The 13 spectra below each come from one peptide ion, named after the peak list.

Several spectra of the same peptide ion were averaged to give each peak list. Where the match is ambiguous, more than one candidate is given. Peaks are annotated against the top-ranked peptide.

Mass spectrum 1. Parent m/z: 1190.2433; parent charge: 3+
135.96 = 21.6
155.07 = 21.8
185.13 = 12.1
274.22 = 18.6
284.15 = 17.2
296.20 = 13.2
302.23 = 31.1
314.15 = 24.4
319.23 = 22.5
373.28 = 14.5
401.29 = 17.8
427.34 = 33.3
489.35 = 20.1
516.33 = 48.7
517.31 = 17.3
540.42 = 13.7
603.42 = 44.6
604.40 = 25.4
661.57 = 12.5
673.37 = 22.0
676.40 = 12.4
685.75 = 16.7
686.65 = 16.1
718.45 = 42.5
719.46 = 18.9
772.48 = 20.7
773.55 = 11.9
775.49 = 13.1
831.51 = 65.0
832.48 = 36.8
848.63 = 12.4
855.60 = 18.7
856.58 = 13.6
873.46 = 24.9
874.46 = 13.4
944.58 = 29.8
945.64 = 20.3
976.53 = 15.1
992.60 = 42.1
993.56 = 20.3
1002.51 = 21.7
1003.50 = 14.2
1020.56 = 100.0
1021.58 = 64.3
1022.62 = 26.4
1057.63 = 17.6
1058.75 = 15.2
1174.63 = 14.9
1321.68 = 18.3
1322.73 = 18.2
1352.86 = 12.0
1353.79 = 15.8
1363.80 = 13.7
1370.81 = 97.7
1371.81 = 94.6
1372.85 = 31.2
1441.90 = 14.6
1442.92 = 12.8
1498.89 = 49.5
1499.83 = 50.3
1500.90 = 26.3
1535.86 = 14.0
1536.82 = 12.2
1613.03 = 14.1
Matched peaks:
ion	m/z
b8	1020.56
y13	1370.81
y13 isotope	1371.81
y8	831.51
b8 isotope	1021.58
y15 isotope	1499.83
y15	1498.89
a4	516.33
y6	603.42
y7	718.45
a8	992.60
y8 isotope	832.48
y6++ or y3-NH3	302.23
y9	944.58
b7	873.46
y3	319.23
b5	673.37
b8-H2O	1002.51
b6	772.48
y9 isotope	945.64
y5	489.35
y7 isotope	719.46
b11	1321.68
b11 isotope	1322.73
y10	1057.63
y13-NH3	1353.79
b10	1174.63
y14	1441.90
b13	1535.86
b7 isotope	874.46
y14 isotope	1442.92
b11++	661.57
b14++	848.63
b13 isotope	1536.82
y13-H2O	1352.86
b6 isotope	773.55
Sequence: EEREEVTFPGFVDC[Carbamidomethyl]VYLGAPSELILDNGLGDK (prob. 99%)
Elemental formula: C158H242N38O54S

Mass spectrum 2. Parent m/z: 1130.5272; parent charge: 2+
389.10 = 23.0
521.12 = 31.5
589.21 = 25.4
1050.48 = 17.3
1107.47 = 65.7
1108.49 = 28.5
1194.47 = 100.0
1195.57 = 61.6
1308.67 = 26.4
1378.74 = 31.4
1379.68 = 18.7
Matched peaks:
ion	m/z
y11	1194.47
y10	1107.47
y11 isotope	1195.57
b4	521.12
y13	1378.74
y10 isotope	1108.49
y5	589.21
y3	389.10
y13 isotope	1379.68
y9	1050.48
Sequence: DEFELTM[Oxidation]ALSGC[Carbamidomethyl]TSLAEITR (prob. 90%)
Elemental formula: C94H154N24O36S2

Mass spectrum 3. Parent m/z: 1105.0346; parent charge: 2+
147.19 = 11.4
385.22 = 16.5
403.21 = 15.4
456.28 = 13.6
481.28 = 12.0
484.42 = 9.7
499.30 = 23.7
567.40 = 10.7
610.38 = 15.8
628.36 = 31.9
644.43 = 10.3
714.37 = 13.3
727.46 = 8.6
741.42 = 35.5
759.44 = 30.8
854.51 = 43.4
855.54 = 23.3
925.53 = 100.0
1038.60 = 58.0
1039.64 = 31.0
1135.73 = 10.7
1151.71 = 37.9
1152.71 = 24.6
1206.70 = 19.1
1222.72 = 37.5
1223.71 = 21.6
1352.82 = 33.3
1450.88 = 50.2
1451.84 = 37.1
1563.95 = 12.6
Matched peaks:
ion	m/z
y9	925.53
y10	1038.60
y14	1450.88
y8	854.51
y11	1151.71
y12	1222.72
y14 isotope	1451.84
b8-H2O	741.42
b7-H2O	628.36
y10 isotope	1039.64
b8	759.44
y11 isotope	1152.71
b6-H2O	499.30
y8 isotope	855.54
y12 isotope	1223.71
b5-NH3	385.22
y15	1563.95
y1	147.19
y11-H2O++	567.40
Sequence: DGATGDEIVEALIANSSTFGNK (prob. 90%)
Elemental formula: C93H149N25O37

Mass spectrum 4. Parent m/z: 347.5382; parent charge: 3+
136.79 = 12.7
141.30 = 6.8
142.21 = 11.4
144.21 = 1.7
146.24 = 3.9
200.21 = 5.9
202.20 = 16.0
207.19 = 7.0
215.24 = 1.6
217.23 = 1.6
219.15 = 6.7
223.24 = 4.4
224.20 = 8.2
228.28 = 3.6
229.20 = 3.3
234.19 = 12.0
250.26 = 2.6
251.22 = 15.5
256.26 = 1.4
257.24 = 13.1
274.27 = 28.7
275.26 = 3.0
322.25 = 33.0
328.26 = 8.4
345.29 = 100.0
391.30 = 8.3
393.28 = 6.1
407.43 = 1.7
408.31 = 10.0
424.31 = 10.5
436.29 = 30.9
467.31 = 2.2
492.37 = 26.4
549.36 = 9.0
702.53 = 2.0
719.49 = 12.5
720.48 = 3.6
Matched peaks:
ion	m/z
y3	345.29
b3	322.25
b4	436.29
y2	274.27
y4	492.37
y2-NH3	257.24
y6	719.49
b5	549.36
y3-NH3	328.26
y6 isotope	720.48
y6-NH3	702.53
y2-H2O	256.26
Sequence: ALHNLFAVR (prob. 99%)
Elemental formula: C48H77N15O11

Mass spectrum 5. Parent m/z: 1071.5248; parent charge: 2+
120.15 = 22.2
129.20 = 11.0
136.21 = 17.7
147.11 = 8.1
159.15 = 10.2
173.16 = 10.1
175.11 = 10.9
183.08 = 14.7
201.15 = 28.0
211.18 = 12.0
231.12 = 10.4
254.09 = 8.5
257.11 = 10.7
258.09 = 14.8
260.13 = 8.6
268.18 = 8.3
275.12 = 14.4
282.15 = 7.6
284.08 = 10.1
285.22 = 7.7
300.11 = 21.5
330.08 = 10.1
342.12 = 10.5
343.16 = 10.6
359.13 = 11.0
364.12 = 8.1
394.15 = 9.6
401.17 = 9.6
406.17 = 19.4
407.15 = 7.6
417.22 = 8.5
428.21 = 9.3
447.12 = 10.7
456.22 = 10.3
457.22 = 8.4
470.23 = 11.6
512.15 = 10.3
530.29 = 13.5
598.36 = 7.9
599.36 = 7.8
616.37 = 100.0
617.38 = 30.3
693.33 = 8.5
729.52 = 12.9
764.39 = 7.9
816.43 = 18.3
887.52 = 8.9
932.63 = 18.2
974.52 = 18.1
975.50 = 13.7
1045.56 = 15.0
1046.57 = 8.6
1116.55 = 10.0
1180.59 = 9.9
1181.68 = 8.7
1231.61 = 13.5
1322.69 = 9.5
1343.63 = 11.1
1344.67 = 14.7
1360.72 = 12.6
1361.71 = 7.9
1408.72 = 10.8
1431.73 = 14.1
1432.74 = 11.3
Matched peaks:
ion	m/z
y5	616.37
y5 isotope	617.38
b2	201.15
immonium F	120.15
b3	300.11
y3	406.17
y7	816.43
y9	974.52
y10	1045.56
y2-NH3	258.09
b2-H2O	183.08
y2	275.12
y14	1431.73
y9 isotope	975.50
b5-H2O	530.29
y12	1231.61
y6	729.52
y13	1360.72
y14 isotope	1432.74
y13-NH3	1343.63
b4	447.12
y2-H2O	257.11
a2	173.16
y11	1116.55
y8	887.52
y10 isotope	1046.57
b6-H2O	693.33
y1	147.11
b7-H2O	764.39
y13 isotope	1361.71
y5-H2O	598.36
b3-H2O	282.15
y3 isotope	407.15
Sequence: EAVFTYAEDAASASLPLMQK (prob. 99%)
Elemental formula: C95H148N22O32S

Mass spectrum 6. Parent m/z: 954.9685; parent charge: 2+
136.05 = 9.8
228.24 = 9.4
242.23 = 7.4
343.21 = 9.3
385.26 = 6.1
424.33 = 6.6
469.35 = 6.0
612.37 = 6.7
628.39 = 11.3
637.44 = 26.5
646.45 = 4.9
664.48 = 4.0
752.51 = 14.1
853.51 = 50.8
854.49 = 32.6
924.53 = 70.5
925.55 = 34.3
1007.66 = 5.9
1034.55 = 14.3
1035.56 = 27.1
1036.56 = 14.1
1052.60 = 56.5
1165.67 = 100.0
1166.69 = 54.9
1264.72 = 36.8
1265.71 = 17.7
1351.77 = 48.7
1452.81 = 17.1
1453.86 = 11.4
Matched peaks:
ion	m/z
y10	1165.67
y8	924.53
y9	1052.60
y10 isotope	1166.69
y7	853.51
y12	1351.77
y11	1264.72
y8 isotope	925.55
y7 isotope	854.49
y9-NH3	1035.56
y5	637.44
y11 isotope	1265.71
y13	1452.81
y9-H2O	1034.55
y6	752.51
y9-NH3 isotope	1036.56
y13 isotope	1453.86
b7-NH3	628.39
b3	228.24
b4	343.21
Sequence: AGVDNTSVLQATDDFISR (prob. 99%)
Elemental formula: C80H129N23O31

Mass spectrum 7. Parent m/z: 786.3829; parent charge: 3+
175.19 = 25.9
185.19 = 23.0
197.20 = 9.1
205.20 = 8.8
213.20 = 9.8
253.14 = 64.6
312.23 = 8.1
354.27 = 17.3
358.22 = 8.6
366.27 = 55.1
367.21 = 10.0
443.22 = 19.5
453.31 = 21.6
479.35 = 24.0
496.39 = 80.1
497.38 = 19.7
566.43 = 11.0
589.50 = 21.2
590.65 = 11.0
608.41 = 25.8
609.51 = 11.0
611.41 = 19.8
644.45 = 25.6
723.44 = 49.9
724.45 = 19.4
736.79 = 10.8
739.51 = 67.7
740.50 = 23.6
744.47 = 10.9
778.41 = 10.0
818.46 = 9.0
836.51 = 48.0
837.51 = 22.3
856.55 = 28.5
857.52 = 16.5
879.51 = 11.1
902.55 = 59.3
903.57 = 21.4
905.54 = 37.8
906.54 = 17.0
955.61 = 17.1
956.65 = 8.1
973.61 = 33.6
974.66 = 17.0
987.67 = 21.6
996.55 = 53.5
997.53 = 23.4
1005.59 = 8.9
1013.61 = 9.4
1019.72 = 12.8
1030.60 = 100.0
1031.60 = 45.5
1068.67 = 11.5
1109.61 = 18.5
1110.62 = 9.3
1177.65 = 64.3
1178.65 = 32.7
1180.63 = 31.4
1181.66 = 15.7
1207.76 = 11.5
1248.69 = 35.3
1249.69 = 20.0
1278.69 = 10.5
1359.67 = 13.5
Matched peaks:
ion	m/z
y10	1030.60
y4	496.39
y7	739.51
b2	253.14
y11	1177.65
y8	902.55
b3	366.27
b8 or y18++	996.55
b6	723.44
b7	836.51
y10 isotope	1031.60
y12	1248.69
y9	973.61
y11 isotope	1178.65
b10	1180.63
y1	175.19
b5	608.41
b4	479.35
y7 isotope	740.50
b7 isotope	837.51
y18-H2O++	987.67
y8 isotope	903.57
y11++	589.50
y12 isotope	1249.69
y5	611.41
y4 isotope	497.38
b6 isotope	724.45
b9	1109.61
y9-H2O	955.61
y9 isotope	974.66
b10 isotope	1181.66
b5 isotope	609.51
b3 isotope	367.21
y10-NH3	1013.61
b9 isotope	1110.62
y9-H2O isotope	956.65
Sequence: DHLIEDIC[Carbamidomethyl]LAFGAYGADHAIR (prob. 99%)
Elemental formula: C104H157N29O32S

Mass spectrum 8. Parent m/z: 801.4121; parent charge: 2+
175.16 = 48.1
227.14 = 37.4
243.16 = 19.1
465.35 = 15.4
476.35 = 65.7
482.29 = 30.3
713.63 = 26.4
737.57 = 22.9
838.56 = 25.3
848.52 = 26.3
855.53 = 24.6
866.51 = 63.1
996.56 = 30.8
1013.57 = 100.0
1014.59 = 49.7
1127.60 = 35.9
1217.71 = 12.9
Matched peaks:
ion	m/z
b9	1013.57
y4	476.35
b8	866.51
b9 isotope	1014.59
b9-NH3	996.56
y12-H2O++	713.63
b8-H2O	848.52
a8	838.56
Sequence: ASLNHDDIFILDTK (prob. 90%)
Elemental formula: C71H112N18O24

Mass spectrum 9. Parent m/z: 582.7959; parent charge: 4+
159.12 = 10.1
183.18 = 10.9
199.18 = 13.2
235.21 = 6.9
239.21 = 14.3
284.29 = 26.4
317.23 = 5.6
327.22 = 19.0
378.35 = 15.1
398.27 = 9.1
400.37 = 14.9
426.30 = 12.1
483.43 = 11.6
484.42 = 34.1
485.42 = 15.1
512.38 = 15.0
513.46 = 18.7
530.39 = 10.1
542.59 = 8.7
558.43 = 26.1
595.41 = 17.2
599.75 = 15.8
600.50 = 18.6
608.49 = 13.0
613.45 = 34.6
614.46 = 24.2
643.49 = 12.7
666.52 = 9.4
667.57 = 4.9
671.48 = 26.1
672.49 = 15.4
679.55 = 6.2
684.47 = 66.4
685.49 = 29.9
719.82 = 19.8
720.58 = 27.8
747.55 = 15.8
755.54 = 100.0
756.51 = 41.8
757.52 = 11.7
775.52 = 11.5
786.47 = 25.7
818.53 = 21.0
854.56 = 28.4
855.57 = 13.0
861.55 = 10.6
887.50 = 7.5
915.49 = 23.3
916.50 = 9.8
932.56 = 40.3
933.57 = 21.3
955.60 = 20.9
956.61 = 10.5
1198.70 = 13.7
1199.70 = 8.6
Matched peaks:
ion	m/z
y7	755.54
y6	684.47
y7 isotope	756.51
b8	932.56
y5	613.45
y4	484.42
y6 isotope	685.49
y8	854.56
y2	284.29
b5	558.43
b6	671.48
b8 isotope	933.57
b7	818.53
y9	955.60
y5-H2O	595.41
y4 isotope	485.42
y7++	378.35
y12+++	400.37
y12	1198.70
y8 isotope	855.57
y9 isotope	956.61
b2	159.12
a5	530.39
y6-H2O	666.52
y11++	542.59
y12 isotope	1199.70
y6-H2O isotope	667.57
Sequence: ASYVHLFNPTN[Deamidated]GATVAAEVTHK (prob. 95%)
Elemental formula: C104H158N28O33

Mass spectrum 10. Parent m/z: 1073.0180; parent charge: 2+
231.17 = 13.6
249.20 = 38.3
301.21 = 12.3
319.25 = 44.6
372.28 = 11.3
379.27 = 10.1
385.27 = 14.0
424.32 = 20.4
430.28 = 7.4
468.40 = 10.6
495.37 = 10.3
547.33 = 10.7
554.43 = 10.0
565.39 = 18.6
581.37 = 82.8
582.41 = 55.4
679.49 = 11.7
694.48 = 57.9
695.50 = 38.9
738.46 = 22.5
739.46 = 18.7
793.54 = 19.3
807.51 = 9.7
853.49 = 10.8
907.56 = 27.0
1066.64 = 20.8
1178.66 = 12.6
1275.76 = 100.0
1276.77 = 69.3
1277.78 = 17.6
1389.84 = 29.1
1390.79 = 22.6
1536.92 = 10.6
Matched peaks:
ion	m/z
y12	1275.76
y5	581.37
y12 isotope	1276.77
y6	694.48
y3	319.25
a2	249.20
y13	1389.84
y8	907.56
y13 isotope	1390.79
b6-H2O	738.46
b3	424.32
y7	793.54
y11	1178.66
y3-H2O	301.21
b7-NH3	853.49
y14	1536.92
b4	495.37
Sequence: EFFANFNPLSANVIFDN[Deamidated]GK (prob. 99%)
Elemental formula: C100H141N23O30

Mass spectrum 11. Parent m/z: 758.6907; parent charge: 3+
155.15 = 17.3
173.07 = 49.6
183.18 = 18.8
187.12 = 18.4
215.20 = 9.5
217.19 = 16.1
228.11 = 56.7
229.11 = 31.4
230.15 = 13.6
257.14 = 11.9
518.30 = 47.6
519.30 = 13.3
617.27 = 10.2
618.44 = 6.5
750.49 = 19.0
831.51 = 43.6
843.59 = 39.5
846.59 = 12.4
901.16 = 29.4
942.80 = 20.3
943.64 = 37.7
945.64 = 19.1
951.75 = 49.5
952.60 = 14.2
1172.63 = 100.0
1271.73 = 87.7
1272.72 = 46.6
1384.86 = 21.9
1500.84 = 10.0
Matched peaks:
ion	m/z
y9	1172.63
y10	1271.73
b2	173.07
y15++	951.75
y10 isotope	1272.72
y13++	843.59
y7	943.64
y14++	901.16
y11	1384.86
y15-H2O++	942.80
y12++	750.49
b4++	187.12
b2-H2O	155.15
Sequence: DGTVTDWDIVDNIWNHAFR (prob. 99%)
Elemental formula: C102H144N28O32

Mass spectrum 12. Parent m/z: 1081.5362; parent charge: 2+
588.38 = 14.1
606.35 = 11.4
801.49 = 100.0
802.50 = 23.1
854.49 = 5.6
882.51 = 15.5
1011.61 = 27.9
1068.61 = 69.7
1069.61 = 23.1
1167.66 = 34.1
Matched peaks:
ion	m/z
y8	801.49
y11	1068.61
y12	1167.66
y10	1011.61
y8 isotope	802.50
y11 isotope	1069.61
b7	882.51
b5-H2O	588.38
b5	606.35
a7	854.49
Sequence: DFLETEFIVGPIPVDDGNGK (prob. 90%)
Elemental formula: C98H148N22O33

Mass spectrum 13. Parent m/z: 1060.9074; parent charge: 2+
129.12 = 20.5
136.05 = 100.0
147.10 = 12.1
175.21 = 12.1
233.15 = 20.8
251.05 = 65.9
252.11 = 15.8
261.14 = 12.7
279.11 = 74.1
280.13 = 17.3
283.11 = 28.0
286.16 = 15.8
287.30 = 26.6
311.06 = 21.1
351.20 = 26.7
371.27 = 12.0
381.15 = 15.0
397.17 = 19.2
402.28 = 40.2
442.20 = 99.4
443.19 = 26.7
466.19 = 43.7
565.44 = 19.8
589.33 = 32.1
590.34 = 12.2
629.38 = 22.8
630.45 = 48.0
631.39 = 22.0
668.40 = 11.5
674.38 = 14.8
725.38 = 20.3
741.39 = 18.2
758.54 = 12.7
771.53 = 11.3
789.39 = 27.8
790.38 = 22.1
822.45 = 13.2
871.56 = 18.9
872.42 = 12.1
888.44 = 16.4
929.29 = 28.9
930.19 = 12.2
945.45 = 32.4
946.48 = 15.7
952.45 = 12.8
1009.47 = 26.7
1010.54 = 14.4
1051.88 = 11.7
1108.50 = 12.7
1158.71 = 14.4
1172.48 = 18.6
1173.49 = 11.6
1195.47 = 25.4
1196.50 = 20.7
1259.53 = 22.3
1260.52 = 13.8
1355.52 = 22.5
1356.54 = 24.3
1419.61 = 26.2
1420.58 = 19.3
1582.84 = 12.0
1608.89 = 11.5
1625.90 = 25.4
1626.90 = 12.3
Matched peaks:
ion	m/z
immonium Y	136.05
b3	442.20
b2	279.11
a2	251.05
y10++	630.45
y4	466.19
b4	589.33
y6	789.39
b3 isotope	443.19
y8	1009.47
y3	351.20
y11	1419.61
y5	629.38
y10	1259.53
y1-H2O	129.12
y11 isotope	1420.58
y9	1172.48
a5	674.38
y8 isotope	1010.54
y10 isotope	1260.52
y7	952.45
b2-H2O	261.14
b4 isotope	590.34
y1	147.10
p-H2O++	1051.88
y9 isotope	1173.49
Sequence: DYYFIC[Carbamidomethyl]SYGYC[Carbamidomethyl]YN[Deamidated]GM[Oxidation]K (prob. 99%)
Elemental formula: C96H125N19O30S3

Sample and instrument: This sample is of Zea mays origin. MS2 fragmentation method: HCD. Fragment tolerance: 0.5 m/z.